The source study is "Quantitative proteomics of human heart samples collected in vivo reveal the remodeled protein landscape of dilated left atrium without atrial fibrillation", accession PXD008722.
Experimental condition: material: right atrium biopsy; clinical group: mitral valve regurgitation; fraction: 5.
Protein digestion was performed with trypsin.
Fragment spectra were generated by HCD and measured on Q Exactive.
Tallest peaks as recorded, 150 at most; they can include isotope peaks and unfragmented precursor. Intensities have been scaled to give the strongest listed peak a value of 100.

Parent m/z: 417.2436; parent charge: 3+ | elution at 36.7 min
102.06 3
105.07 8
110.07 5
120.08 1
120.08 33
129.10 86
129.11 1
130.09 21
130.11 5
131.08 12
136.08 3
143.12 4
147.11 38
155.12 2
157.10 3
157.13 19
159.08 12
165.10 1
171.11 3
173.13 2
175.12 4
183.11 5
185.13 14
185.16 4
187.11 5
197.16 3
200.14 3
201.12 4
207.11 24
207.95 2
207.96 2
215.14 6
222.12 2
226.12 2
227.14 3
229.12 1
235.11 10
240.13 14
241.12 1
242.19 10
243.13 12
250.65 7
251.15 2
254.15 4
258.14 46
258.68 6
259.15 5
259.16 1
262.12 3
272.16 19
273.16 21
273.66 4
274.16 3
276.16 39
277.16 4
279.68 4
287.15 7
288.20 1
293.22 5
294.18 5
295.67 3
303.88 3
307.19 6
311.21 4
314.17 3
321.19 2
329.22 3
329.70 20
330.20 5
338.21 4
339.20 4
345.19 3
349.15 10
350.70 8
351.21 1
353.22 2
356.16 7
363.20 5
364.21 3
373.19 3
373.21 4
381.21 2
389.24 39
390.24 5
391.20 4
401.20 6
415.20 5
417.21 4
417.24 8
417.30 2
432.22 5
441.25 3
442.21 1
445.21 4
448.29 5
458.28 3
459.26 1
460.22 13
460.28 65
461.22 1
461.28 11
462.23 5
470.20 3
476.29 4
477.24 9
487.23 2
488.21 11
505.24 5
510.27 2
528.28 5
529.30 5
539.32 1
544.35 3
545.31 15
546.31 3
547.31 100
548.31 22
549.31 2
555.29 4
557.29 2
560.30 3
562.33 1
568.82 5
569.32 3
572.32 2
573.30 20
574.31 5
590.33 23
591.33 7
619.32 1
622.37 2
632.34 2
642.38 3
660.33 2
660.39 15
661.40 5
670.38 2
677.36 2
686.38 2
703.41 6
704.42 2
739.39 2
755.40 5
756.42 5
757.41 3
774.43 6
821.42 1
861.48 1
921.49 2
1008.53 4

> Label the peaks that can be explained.
y5+ = 547.31, y1-H2O+ = 129.10, y4+ = 460.28, y2-H2O+ = 258.14, y2+ = 276.16, y3+ = 389.24, y1+ = 147.11, immonium F = 120.08, internal SF-CO = 207.11, b5+ = 590.33, y5+ isotope = 548.31, y1-NH3+ = 130.09, b5-NH3+ = 573.30, internal LSA = 272.16, internal AL-CO = 157.13, y6+ = 660.39, internal AL = 185.13, internal SA = 159.08, internal LE = 243.13, internal SA-CO = 131.08, y4+ isotope = 461.28, b2+ = 242.19, internal SF = 235.11, internal SFN = 349.15, internal KSFN = 477.24, prec+++ = 417.24, b5-NH3++ = 287.15, b5+ isotope = 591.33, internal LE-CO = 215.14, b6+ = 703.41, internal SALE = 401.20, y7+ = 774.43, internal LS-H2O = 183.11, y5-H2O+ = 529.30, y3+ isotope = 390.24, y6+ isotope = 661.40, b5-NH3+ isotope = 574.31, internal SFNL = 462.23, y1-H2O+ isotope = 130.11, a4+ = 448.29, y10++ = 568.82, y2-H2O+ isotope = 259.15, y7-H2O+ = 756.42, internal KSF = 363.20, y2+ isotope = 277.16, internal LS = 201.12, internal LSA-H2O = 254.15, b4+ = 476.29, y9+ = 1008.53, b3-H2O+ = 311.21, immonium E = 102.06, y7-NH3+ = 757.41, b3+ = 329.22, y10-NH3++ = 560.30, internal FN = 262.12, y6-H2O+ = 642.38, internal ALE = 314.17, b5++ = 295.67, internal KSF-H2O = 345.19, y10++ isotope = 569.32, b4-H2O+ = 458.28, b6-NH3+ = 686.38, y5+ 2nd isotope = 549.31, y8+ = 921.49, b5-H2O+ = 572.32, internal LS-CO = 173.13, b6+ isotope = 704.42, a5+ = 562.33, b4-NH3+ = 459.26, b8+ = 861.48

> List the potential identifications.
LKSFNLSALEK
Posterior probability: 99%

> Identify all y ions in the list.
y1, y2, y3, y4, y5, y6, y7, y8, y9 and y10.

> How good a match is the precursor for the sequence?
The computed m/z is 417.2432; the error is therefore +0.9 ppm.